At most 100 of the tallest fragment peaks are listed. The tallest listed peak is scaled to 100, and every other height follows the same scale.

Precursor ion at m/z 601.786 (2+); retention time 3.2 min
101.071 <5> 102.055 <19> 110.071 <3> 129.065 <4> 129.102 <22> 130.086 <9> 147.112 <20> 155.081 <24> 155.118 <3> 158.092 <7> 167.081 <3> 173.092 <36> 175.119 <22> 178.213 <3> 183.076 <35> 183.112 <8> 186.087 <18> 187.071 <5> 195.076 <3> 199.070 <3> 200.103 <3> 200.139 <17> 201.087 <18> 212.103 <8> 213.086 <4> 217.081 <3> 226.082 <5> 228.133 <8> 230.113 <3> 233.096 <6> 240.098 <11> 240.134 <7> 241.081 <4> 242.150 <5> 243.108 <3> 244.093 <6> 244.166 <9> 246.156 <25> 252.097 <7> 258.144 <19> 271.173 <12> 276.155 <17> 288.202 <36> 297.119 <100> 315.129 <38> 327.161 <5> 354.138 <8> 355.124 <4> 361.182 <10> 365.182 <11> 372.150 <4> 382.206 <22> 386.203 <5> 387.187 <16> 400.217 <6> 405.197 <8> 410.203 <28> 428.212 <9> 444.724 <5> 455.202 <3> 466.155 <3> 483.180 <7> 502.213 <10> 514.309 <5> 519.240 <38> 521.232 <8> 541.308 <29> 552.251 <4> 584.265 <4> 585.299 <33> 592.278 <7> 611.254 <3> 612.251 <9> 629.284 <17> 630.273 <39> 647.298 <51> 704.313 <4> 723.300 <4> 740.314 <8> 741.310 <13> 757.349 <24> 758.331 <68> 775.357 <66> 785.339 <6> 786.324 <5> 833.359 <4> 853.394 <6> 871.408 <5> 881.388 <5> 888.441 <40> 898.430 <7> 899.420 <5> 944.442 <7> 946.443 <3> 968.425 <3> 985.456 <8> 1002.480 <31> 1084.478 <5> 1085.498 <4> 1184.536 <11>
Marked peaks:
y1: 147.112
y2: 276.155
y3: 405.197
y4: 519.240
y5: 647.298
y6: 775.357
y7: 888.441
y7 2+: 444.724
y8: 1002.480
b2: 201.087
b3: 315.129
b4: 428.212
y1-H2O: 129.102
y1-NH3: 130.086
y2-H2O: 258.144
y3-H2O: 387.187
y4-NH3: 502.213
y5-H2O: 629.284
y5-NH3: 630.273
y6-H2O: 757.349
y6-NH3: 758.331
y7-NH3: 871.408
y8-NH3: 985.456
b2-H2O: 183.076
b3-H2O: 297.119
b4-H2O: 410.203
a1: 102.055
a2: 173.092
a4: 400.217
internal AN-CO: 158.092
internal AN: 186.087
internal NL-CO: 200.139
internal NE-H2O: 226.082
internal NL: 228.133
internal LQ: 242.150
internal QN: 243.108
internal NE: 244.093
internal QNE-H2O: 354.138
internal QNE: 372.150
Q immonium: 101.071
Ranked matches:
  EANLQQNEEK 0.99
Molecular formula: C48H79N15O21 | Explained intensity: 64% | Backbone bonds with an ion: 8 of 9

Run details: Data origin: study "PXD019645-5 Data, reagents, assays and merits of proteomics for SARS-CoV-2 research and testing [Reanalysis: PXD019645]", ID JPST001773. Proteolysis: trypsin. The instrument used was Orbitrap Fusion Lumos.